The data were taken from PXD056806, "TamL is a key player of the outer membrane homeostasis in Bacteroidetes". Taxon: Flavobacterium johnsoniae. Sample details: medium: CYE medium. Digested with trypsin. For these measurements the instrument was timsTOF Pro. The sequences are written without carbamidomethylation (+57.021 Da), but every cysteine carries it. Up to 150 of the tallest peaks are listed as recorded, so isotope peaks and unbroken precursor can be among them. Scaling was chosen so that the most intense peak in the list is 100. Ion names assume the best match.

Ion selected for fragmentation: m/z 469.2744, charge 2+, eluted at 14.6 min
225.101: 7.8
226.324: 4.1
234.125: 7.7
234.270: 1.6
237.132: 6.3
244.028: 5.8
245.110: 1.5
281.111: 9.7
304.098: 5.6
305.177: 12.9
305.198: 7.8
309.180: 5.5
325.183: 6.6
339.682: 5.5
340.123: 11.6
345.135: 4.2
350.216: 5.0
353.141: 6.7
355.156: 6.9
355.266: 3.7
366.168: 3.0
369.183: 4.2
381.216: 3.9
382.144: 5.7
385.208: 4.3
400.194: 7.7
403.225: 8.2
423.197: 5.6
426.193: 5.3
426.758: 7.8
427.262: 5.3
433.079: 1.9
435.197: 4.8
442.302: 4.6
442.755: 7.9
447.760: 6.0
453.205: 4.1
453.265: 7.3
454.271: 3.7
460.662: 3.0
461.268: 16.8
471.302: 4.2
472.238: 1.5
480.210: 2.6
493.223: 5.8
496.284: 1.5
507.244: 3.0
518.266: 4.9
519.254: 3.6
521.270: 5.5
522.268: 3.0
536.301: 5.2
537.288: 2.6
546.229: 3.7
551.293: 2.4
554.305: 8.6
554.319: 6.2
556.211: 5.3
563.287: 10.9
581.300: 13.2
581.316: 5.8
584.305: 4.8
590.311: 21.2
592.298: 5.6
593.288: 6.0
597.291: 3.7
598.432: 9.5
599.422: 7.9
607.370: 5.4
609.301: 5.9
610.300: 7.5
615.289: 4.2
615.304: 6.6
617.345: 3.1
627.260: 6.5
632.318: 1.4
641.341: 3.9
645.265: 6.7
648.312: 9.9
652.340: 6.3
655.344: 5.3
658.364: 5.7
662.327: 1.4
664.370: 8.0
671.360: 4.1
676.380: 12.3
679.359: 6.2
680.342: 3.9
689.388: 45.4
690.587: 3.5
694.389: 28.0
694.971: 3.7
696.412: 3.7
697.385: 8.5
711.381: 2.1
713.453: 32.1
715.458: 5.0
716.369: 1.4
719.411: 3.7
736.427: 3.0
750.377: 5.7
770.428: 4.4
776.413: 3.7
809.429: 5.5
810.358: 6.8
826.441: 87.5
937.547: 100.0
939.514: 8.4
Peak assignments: parent = 937.55, y6 = 713.45, b6 = 694.39, b5 = 581.30, b6-H2O = 676.38, b3 = 340.12, b5-H2O = 563.29, y5 = 598.43, b2 = 225.10, b4-H2O = 435.20, b4 = 453.21, y6-NH3 = 696.41
Candidate: SHDLKLPK, probability 98%
Elemental formula: C42H72N12O12 | Share of listed intensity explained: 27% | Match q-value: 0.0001 | Source protein: Alpha-2-macroglobulin domain protein (SAMN05444388_101405, A0A1M5GGP9) | Position in protein: 1255-1262 | Taxon: Flavobacterium johnsoniae | Observed mass: 936.534 Da | Residues whose order the peaks leave open: S1-H2, P7-K8